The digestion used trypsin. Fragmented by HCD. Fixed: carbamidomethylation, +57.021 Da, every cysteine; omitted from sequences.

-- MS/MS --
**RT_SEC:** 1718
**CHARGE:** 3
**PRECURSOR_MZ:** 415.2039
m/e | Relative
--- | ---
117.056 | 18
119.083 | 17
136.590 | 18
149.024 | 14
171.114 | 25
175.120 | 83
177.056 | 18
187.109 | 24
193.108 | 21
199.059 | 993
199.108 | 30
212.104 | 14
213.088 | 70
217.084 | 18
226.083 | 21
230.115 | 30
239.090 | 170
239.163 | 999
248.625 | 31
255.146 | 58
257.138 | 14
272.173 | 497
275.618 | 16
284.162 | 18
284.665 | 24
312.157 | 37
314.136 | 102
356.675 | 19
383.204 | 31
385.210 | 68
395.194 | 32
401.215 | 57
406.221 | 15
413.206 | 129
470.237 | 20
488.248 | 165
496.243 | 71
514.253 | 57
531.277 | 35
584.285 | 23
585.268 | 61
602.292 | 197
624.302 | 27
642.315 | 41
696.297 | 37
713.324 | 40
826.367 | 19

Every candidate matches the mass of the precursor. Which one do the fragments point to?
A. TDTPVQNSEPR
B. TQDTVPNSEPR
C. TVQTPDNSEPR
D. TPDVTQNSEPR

Candidate D: TPDVTQNSEPR. A count of matched b and y ions gives 9 for A, 8 for B, 7 for C and 11 for D.

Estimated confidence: firm, 99%
Interpreted peaks: y2 at 272.173 | y5 at 602.292 | y4 at 488.248 | b4 at 413.206 | b3 at 314.136 | y1 at 175.120 | b5-H2O at 496.243 | a4 at 385.210 | y5-NH3 at 585.268 | y2-NH3 at 255.146 | y3 at 401.215 | b5 at 514.253 | b6 at 642.315 | y6-NH3 at 713.324 | int(PDV) at 312.157 | b4-H2O at 395.194 | y3-H2O at 383.204 | b2 at 199.108 | b6-H2O at 624.302 | a2 at 171.114 | y5-H2O at 584.285 | y4-H2O at 470.237 | b8-NH3 at 826.367 | y6-H2O^2 at 356.675 | y2^2 at 136.590